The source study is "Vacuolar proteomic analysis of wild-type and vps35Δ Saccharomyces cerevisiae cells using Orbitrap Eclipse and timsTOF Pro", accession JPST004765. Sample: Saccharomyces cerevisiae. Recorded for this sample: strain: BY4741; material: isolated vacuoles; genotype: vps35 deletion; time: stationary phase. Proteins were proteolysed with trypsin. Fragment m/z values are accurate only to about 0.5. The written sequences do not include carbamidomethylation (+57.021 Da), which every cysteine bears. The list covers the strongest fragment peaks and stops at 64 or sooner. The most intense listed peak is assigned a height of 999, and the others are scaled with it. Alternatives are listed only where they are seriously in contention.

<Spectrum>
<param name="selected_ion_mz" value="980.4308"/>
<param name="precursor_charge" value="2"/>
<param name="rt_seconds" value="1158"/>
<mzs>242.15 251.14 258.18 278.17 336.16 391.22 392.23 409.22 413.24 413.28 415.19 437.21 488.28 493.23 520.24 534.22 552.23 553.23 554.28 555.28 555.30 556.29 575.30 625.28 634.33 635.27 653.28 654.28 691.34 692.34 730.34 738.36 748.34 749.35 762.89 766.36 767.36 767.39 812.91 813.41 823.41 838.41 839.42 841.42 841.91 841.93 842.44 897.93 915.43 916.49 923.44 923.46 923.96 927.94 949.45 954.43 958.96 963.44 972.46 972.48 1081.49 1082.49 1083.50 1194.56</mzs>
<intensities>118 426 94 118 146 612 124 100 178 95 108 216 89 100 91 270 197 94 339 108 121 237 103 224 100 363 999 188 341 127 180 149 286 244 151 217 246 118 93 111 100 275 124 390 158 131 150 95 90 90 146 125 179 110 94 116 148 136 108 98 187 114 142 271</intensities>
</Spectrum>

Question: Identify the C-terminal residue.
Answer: The residue is lysine (K).

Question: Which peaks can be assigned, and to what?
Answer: y3 +DEK 391.22, y4 +Y 554.28, y5 +H 691.34, y6 +F 838.41, y8 +QD 1081.49, y9 +L 1194.56, y13(2+) 812.91, y14(2+) +G 841.42, b3 +DYG 336.16, b4 +T 437.21, b5 +D 552.23, b6 +T 653.28, b7 +I 766.36, y2-18 258.18, b5-18 534.22, b6-18 635.27, b7-18 748.34, a2 251.14, a4 409.22, a6 625.28, a7 738.36, y3 isotope 392.23, b5 isotope 553.23, y4 isotope 555.28, b6 isotope 654.28, y5 isotope 692.34, y6 isotope 839.42, y8 isotope 1082.49

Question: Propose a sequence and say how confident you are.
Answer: DYGTDTILQDFHYDEK
Assignment confidence: near certain, 99%

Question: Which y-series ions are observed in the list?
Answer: y3, y4, y5, y6, y8, y9, y13 and y14.

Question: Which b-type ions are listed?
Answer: b3, b4, b5, b6 and b7.

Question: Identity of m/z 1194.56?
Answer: m/z 1194.56 is due to y9, that is, the last 9 residues (LQDFHYDEK), charge 1+.